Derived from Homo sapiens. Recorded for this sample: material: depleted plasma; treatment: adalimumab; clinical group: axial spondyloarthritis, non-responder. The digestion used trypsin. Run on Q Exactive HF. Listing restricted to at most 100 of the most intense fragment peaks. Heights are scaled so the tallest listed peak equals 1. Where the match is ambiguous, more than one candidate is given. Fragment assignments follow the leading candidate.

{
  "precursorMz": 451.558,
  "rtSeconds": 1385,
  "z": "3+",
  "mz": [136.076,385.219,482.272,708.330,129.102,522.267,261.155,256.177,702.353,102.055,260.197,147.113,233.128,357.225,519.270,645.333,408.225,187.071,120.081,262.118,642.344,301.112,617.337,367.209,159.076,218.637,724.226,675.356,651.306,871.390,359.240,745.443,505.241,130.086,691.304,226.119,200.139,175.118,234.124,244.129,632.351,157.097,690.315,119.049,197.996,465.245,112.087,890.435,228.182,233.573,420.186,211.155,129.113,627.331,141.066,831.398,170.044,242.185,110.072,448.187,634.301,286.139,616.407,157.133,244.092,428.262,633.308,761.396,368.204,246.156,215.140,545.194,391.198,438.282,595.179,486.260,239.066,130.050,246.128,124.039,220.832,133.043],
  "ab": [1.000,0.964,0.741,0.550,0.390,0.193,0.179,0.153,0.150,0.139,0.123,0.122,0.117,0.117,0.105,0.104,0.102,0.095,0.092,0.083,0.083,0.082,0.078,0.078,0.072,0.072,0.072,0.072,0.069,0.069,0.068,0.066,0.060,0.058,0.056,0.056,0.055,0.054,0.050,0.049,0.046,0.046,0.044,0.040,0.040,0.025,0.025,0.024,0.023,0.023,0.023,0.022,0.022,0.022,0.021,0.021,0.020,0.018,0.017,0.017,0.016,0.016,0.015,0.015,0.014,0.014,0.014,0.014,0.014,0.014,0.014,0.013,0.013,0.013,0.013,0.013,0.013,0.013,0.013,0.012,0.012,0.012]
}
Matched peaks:
147.113,y1
261.155,y2
408.225,y3
522.267,y4
651.306,y5
708.330,y6
871.390,y7
256.177,b2
385.219,b3
482.272,b4
645.333,b5
702.353,b6
831.398,b7
129.102,y1-H2O
130.086,y1-NH3
244.129,y2-NH3
391.198,y3-NH3
505.241,y4-NH3
690.315,y6-H2O
691.304,y6-NH3
120.081,b2-NH3^2
367.209,b3-H2O
465.245,b4-NH3
233.128,b4-NH3^2
129.113,a1
228.182,a2
357.225,a3
617.337,a5
159.076,internal GE-CO
187.071,internal GE
234.124,internal NF-CO
244.092,internal EN
262.118,internal NF
301.112,internal GEN
102.055,imm(E)
112.087,imm(R-NH3)
136.076,imm(Y)
Top candidate: RVEPYGENFNK
Posterior probability: 99%
Intensity explained: 81%
Backbone bonds with an ion: 9 of 10
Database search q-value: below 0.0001
Species: Homo sapiens